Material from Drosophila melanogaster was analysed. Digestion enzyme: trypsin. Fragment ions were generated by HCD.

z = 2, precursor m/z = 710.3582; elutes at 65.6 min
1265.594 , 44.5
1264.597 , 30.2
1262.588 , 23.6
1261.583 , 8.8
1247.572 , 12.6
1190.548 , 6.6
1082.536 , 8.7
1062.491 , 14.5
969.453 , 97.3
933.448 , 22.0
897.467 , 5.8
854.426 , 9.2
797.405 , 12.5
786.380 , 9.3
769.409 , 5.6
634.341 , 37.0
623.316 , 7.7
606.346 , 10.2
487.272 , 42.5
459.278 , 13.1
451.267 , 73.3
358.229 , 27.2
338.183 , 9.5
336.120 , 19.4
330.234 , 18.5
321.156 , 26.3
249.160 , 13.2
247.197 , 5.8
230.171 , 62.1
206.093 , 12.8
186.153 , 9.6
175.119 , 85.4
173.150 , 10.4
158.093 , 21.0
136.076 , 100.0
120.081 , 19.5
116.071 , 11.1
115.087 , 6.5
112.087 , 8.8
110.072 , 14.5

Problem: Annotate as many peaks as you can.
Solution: 175.119 [y1], 338.183 [y2], 451.267 [y3], 623.316 [y5], 786.380 [y6], 933.448 [y7], 1062.491 [y8], 358.229 [b1], 487.272 [b2], 634.341 [b3], 797.405 [b4], 854.426 [b5], 969.453 [b6], 1082.536 [b7], 158.093 [y1-NH3], 321.156 [y2-NH3], 330.234 [a1], 459.278 [a2], 606.346 [a3], 769.409 [a4], 336.120 [int YGD], 112.087 [immonium R-NH3], 120.081 [immonium F], 136.076 [immonium Y], 230.171 [intact tag]

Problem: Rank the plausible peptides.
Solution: (tmt)-QEFYGDLYR
Certainty: 99%

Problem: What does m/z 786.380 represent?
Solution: m/z 786.380: y6, the last 6 residues (YGDLYR), charge 1+.

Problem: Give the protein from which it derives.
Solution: Protein penguin (peng, O61345), residues 274 to 282.